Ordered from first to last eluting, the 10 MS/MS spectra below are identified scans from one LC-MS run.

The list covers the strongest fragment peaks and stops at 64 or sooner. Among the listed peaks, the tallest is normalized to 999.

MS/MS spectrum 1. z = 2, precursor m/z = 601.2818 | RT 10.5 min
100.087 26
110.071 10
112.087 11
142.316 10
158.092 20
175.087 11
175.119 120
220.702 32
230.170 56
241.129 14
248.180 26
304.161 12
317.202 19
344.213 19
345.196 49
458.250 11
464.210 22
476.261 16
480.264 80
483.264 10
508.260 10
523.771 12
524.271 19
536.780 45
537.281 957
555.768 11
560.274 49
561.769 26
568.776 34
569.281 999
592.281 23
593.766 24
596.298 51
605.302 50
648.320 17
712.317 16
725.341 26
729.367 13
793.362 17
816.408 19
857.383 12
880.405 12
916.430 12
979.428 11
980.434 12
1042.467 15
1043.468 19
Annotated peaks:
- imm. R-NH3, 112.09
- y1-NH3, 158.09
- y1, 175.12
- intact tag, 230.17
- a1, 317.20
- b1, 345.20
- a2, 480.26
- y5-CH4SO, 483.26
- b2, 508.26
- precursor-CH4SO++, 569.28
- b4-CH4SO, 648.32
- b4, 712.32
- y7-CH4SO, 793.36
- b6-CH4SO, 816.41
- b6, 880.41
First choice: (tmt)-DYM(ox)GPAM(ox)R
Match confidence: 90%
Share of listed intensity explained: 47%
Backbone bonds with an ion: 5 of 7
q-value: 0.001

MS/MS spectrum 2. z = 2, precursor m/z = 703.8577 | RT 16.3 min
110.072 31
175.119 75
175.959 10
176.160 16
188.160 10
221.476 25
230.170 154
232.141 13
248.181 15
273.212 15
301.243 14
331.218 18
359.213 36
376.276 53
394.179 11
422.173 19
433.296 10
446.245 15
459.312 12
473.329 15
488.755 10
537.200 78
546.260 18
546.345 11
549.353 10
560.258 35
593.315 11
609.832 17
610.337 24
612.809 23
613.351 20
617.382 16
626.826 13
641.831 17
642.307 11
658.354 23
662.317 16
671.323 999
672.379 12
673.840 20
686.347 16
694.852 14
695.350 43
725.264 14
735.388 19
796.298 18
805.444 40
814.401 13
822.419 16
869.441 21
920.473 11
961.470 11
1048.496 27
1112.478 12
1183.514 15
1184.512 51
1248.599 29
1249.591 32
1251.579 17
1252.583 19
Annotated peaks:
- imm. H, 110.07
- y1, 175.12
- intact tag, 230.17
- a1, 331.22
- b1, 359.21
- b2, 446.25
- b8++, 560.26
- b3, 593.32
- precursor-H2O++, 694.85
- precursor-NH3++, 695.35
- b5, 735.39
- y7, 814.40
- b6, 822.42
- y8, 961.47
- y9, 1048.50
First choice: (tmt)-ESFAASHC(cam)LR
Match confidence: 99%
Share of listed intensity explained: 22%
Backbone bonds with an ion: 7 of 9
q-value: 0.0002

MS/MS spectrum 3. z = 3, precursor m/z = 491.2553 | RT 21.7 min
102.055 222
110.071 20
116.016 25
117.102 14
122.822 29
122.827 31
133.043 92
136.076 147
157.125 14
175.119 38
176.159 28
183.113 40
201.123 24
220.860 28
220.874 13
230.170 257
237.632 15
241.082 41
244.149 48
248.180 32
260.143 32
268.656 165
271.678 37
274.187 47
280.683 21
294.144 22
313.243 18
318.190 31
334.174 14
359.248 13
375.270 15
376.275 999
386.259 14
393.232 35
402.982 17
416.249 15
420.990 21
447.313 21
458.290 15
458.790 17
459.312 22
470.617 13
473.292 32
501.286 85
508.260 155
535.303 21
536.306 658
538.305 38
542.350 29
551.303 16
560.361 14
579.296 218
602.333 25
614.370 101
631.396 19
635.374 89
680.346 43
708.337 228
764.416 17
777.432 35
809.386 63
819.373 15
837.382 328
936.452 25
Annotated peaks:
- imm. E, 102.06
- imm. C(cam), 133.04
- imm. Y, 136.08
- intact tag, 230.17
- y2-NH3++, 260.14
- y2++, 268.66
- y3++, 318.19
- y1-NH3, 359.25
- y1, 376.28
- b1, 393.23
- b2, 508.26
- y2, 536.31
- a3, 551.30
- b3, 579.30
- y3, 635.37
- a4, 680.35
- b4, 708.34
- y4, 764.42
- a5, 809.39
- b5-H2O, 819.37
- b5, 837.38
- b6, 936.45
First choice: (tmt)-YDAEEVC(cam)K(tmt)
Match confidence: 99%
Share of listed intensity explained: 77%
Backbone bonds with an ion: 7 of 7
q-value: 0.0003

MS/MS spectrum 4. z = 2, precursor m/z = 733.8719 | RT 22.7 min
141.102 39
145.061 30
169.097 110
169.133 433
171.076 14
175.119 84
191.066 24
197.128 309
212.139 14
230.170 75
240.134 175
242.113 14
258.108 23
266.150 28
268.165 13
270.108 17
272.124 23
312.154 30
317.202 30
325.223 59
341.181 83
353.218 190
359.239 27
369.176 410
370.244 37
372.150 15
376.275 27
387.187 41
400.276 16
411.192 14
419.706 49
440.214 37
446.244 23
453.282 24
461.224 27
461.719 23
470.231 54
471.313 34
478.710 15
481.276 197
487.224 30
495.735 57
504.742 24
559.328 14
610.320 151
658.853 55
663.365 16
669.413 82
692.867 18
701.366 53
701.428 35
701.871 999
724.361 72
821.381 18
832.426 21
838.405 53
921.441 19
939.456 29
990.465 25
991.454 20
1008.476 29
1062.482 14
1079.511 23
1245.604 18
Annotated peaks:
- y1, 175.12
- intact tag, 230.17
- b1, 317.20
- y3, 359.24
- y7++, 411.19
- b2, 446.24
- b3, 559.33
- precursor-CH4SO++, 701.87
- y7, 821.38
- b6, 832.43
First choice: (tmt)-SELSGEM(ox)EAIR
Match confidence: 90%
Share of listed intensity explained: 27%
Backbone bonds with an ion: 7 of 10
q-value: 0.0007

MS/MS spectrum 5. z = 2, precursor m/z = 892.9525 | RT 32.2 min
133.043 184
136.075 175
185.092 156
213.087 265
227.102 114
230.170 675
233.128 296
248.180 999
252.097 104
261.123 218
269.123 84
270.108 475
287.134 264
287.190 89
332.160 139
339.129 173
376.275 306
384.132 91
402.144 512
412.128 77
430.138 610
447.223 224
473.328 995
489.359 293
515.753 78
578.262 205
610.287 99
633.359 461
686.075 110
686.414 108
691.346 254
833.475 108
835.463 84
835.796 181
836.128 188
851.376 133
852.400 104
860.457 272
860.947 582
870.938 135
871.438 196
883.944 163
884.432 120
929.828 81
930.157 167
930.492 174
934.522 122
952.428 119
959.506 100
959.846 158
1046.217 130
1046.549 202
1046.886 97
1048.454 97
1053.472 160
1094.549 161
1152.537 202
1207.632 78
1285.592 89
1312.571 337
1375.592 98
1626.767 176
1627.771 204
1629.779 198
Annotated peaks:
- imm. C(cam), 133.04
- intact tag, 230.17
- b1, 287.19
- y1, 376.28
- b2, 447.22
- y2, 473.33
- b3, 578.26
- y3, 633.36
- b4, 691.35
- y5, 833.48
- b5, 851.38
- precursor-H2O++, 883.94
- precursor-NH3++, 884.43
- y6, 934.52
- b6, 952.43
- b7, 1053.47
- y7, 1094.55
- b8, 1152.54
- y8, 1207.63
- b9, 1312.57
First choice: (tmt)-GC(cam)MLC(cam)TTVC(cam)PK(tmt)
Match confidence: 99%
Share of listed intensity explained: 36%
Backbone bonds with an ion: 10 of 10
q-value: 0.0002

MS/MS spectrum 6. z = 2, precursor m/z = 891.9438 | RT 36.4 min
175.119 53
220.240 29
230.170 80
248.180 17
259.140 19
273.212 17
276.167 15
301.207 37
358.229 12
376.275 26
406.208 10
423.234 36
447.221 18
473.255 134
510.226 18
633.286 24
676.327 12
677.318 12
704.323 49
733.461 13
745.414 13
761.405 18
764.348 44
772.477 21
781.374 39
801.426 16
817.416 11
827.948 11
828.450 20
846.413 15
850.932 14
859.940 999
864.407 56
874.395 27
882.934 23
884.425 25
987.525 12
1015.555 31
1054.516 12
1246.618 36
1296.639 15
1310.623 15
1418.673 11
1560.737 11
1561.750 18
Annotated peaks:
- y1, 175.12
- intact tag, 230.17
- y2-NH3, 259.14
- a1, 273.21
- y2, 276.17
- b1, 301.21
- b2, 358.23
- y3-NH3, 406.21
- y3, 423.23
- b3, 473.26
- b4, 633.29
- a5, 676.33
- b5, 704.32
- precursor-CH4SO++, 859.94
- precursor-H2O++, 882.93
- y9-CH4SO, 1015.56
- b9-CH4SO, 1054.52
- y11-CH4SO, 1246.62
- b11-CH4SO, 1296.64
- y11, 1310.62
- y13-CH4SO, 1418.67
First choice: (tmt)-AGDC(cam)APM(ox)AVIEFTR
Match confidence: 99%
Share of listed intensity explained: 76%
Backbone bonds with an ion: 8 of 13
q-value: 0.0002

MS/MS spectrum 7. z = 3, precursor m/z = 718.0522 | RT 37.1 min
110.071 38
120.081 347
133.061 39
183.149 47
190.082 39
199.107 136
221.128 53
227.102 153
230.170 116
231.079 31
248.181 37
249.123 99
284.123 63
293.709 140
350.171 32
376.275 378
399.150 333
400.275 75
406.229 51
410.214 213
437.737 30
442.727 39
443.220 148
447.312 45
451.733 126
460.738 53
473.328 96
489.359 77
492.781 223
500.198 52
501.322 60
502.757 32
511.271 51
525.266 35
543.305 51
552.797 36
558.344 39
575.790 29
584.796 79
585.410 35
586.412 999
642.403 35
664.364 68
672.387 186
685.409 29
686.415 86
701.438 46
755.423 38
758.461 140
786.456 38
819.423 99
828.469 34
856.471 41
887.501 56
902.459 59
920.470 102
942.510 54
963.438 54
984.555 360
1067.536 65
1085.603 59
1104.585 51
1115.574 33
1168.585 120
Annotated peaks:
- imm. F, 120.08
- internal-TP, 199.11
- internal-TF-CO, 221.13
- internal-PE, 227.10
- intact tag, 230.17
- internal-TF, 249.12
- internal-PEG, 284.12
- y3++, 293.71
- internal-TFT, 350.17
- y1, 376.28
- internal-PEGD, 399.15
- b2, 400.28
- a3, 473.33
- y2, 489.36
- y7++, 492.78
- b3, 501.32
- y8++, 543.31
- b4, 558.34
- y3, 586.41
- b5, 672.39
- y4, 701.44
- b6-CH4SO, 755.42
- y5, 758.46
- b6, 819.42
- b7-CH4SO, 856.47
- y6, 887.50
- b7-H2O, 902.46
- b7, 920.47
- y7, 984.56
- b8, 1067.54
- y8, 1085.60
- b9-CH4SO, 1104.59
- b9, 1168.59
First choice: (tmt)-GITGNM(ox)TFTPEGDPIK(tmt)
Match confidence: 99%
Share of listed intensity explained: 74%
Backbone bonds with an ion: 14 of 15
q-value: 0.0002

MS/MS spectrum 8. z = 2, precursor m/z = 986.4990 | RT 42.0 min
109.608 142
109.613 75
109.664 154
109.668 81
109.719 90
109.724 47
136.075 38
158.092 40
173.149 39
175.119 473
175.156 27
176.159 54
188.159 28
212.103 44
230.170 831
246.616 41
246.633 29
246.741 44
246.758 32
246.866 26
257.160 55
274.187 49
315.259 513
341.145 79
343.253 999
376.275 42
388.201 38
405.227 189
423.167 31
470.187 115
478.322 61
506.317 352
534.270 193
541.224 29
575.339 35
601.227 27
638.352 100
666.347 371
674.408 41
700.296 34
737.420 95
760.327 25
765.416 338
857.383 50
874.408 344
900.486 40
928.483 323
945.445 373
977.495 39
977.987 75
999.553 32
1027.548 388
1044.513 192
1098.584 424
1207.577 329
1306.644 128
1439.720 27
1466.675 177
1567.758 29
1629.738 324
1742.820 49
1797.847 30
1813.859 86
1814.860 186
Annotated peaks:
- imm. Y, 136.08
- y1-NH3, 158.09
- y1, 175.12
- internal-PN, 212.10
- intact tag, 230.17
- y2-NH3, 257.16
- y2, 274.19
- a1, 315.26
- internal-PNE, 341.15
- b1, 343.25
- y3-NH3, 388.20
- y3, 405.23
- internal-YC(cam)V, 423.17
- internal-PNEE, 470.19
- a2, 478.32
- b2, 506.32
- y4, 534.27
- internal-PNEEM, 601.23
- a3, 638.35
- b3, 666.35
- internal-PNEEMV, 700.30
- a4, 737.42
- y6-NH3, 760.33
- b4, 765.42
- y7-NH3, 857.38
- y7, 874.41
- a5, 900.49
- b5, 928.48
- y8, 945.45
- precursor-H2O++, 977.50
- precursor-NH3++, 977.99
- a6, 999.55
- b6, 1027.55
- y9, 1044.51
- b7, 1098.58
- y10, 1207.58
- y11, 1306.64
- y12, 1466.68
- b11, 1567.76
- y13, 1629.74
First choice: (tmt)-IYC(cam)VYVAPNEEMVR
Match confidence: 99%
Share of listed intensity explained: 85%
Backbone bonds with an ion: 11 of 13
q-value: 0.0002

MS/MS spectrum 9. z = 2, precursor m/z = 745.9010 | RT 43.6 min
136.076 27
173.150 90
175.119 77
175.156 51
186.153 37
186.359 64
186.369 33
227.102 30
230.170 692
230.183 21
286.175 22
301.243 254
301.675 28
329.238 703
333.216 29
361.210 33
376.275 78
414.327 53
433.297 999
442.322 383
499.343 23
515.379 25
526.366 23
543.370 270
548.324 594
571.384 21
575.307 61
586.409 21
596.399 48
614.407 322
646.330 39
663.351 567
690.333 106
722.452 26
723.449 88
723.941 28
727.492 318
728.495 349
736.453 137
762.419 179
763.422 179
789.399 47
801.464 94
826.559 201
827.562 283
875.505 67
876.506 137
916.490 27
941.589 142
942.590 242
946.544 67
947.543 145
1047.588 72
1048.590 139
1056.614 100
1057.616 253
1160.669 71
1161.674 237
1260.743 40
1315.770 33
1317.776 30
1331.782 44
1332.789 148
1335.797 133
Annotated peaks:
- y1, 175.12
- intact tag, 230.17
- a1, 333.22
- b1, 361.21
- b3, 575.31
- b4, 690.33
- b5, 789.40
- y7, 801.46
- y8, 916.49
First choice: (tmt)-MVDDVPSMVLR
Match confidence: 90%
Share of listed intensity explained: 12%
Backbone bonds with an ion: 5 of 10
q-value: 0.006

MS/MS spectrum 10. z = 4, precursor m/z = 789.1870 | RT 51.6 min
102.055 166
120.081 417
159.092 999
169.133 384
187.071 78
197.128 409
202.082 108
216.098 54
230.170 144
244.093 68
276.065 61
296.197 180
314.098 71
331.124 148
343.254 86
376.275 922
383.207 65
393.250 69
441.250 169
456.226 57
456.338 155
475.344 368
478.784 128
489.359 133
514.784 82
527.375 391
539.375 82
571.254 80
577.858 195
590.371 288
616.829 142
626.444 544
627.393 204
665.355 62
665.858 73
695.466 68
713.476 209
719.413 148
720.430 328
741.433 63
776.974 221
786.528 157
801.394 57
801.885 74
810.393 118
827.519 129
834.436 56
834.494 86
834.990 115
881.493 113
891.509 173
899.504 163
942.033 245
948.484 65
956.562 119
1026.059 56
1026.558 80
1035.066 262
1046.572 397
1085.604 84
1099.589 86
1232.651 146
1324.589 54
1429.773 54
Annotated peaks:
- imm. E, 102.06
- imm. W, 159.09
- internal-EG, 187.07
- internal-SN, 202.08
- internal-TN, 216.10
- intact tag, 230.17
- internal-NE, 244.09
- internal-SNE, 331.12
- b1, 343.25
- y1, 376.28
- b2, 456.34
- y2, 489.36
- b3, 527.38
- y8++, 577.86
- b4, 626.44
- y9++, 627.39
- b5-H2O, 695.47
- b5, 713.48
- y10++, 720.43
- y11++, 776.97
- y5, 786.53
- b6, 827.52
- y12++, 834.49
- y12++ isotope, 834.99
- y13++, 891.51
- y14++, 942.03
- b7, 956.56
- y16-H2O++, 1026.06
- y16-NH3++, 1026.56
- y16++, 1035.07
- b8, 1085.60
- y17++, 1099.59
First choice: (tmt)-LIAVSNEEGETNDLWVRPDSPLLK(tmt)
Match confidence: 99%
Share of listed intensity explained: 59%
Backbone bonds with an ion: 18 of 23
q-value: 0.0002

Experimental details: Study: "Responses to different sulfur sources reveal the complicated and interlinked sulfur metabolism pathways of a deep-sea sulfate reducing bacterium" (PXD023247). This sample is of Oceanidesulfovibrio marinus origin. Sample conditions: run type: fraction series; strain: CS1; material: cells. Enzyme: trypsin. For these measurements the instrument was Q Exactive Plus and fragmentation was done by HCD.